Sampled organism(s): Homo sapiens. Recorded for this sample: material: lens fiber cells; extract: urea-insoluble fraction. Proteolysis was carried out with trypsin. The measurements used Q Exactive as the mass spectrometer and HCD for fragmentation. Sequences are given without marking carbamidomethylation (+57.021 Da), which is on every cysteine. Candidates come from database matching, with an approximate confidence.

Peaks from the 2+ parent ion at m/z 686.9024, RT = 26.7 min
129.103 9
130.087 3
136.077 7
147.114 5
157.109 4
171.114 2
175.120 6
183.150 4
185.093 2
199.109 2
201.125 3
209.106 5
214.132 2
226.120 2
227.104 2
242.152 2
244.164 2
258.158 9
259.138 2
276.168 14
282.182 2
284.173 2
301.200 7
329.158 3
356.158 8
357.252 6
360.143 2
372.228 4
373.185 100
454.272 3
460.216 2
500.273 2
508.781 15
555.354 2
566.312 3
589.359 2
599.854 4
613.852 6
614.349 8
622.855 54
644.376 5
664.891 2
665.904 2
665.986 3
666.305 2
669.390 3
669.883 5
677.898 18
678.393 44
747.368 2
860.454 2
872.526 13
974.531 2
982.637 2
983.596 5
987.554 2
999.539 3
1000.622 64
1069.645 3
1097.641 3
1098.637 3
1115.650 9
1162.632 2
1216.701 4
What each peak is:
mz,ion
147.114,y1
357.252,y3
1000.622,y9
1115.650,y10
1216.701,y11
258.158,b2
373.185,b3
460.216,b4
747.368,b7
860.454,b8
508.781,b9++
613.852,b11++
129.103,y1-H2O
130.087,y1-NH3
983.596,y9-NH3
1097.641,y10-H2O
356.158,b3-NH3
500.273,b9-NH3++
677.898,p-H2O++
678.393,p-NH3++
201.125,SL internal
614.349,b11++ isotope
1098.637,y10-H2O isotope
Matches:
1. RTDSLSSLRPIK | 99%
Mods: none
Formula: C58H105N19O19
Calculated mass: 1371.7834 Da
Precursor error: +5.0 ppm
Cleavages seen: 8 of 11
Taxon: Homo sapiens
Measured neutral mass: 1371.790 Da